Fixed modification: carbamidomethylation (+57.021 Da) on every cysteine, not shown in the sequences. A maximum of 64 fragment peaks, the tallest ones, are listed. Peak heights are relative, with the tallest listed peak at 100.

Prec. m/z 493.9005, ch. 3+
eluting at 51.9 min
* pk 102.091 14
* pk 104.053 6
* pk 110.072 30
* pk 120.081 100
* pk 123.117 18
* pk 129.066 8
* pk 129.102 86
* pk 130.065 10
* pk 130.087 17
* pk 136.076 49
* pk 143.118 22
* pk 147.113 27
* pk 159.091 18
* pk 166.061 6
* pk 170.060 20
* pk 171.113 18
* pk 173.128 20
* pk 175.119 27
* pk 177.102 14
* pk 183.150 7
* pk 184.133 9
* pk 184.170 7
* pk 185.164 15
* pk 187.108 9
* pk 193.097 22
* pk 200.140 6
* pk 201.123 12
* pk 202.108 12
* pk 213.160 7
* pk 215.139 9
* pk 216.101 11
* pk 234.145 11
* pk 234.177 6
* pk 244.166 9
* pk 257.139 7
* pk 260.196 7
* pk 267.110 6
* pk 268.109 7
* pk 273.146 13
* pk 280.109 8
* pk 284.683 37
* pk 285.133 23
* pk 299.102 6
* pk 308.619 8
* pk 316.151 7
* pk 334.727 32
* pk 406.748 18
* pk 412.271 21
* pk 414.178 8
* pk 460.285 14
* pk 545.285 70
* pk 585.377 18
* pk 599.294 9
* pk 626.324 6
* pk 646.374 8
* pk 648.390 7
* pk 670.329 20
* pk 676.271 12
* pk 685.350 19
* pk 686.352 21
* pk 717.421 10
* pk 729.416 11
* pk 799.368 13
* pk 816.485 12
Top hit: FHEFDMKPLCR
Conf.: 0.98
Elemental formula: C66H98N18O17S2
Monoisotopic mass: 1478.6799 Da
Intensity explained: 26%
Bond coverage: 5 of 10
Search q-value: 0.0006
Precursor neutral mass: 1478.680 Da
Assignments:
imm(M)	104.05
imm(H)	110.07
imm(F)	120.08
y1	175.12
a2	257.14
y4++	273.15
b2	285.13
b3	414.18
y4	545.29
b5	676.27

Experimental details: Digested with trypsin. The instrument was Q Exactive HF-X, and the fragmentation method was HCD.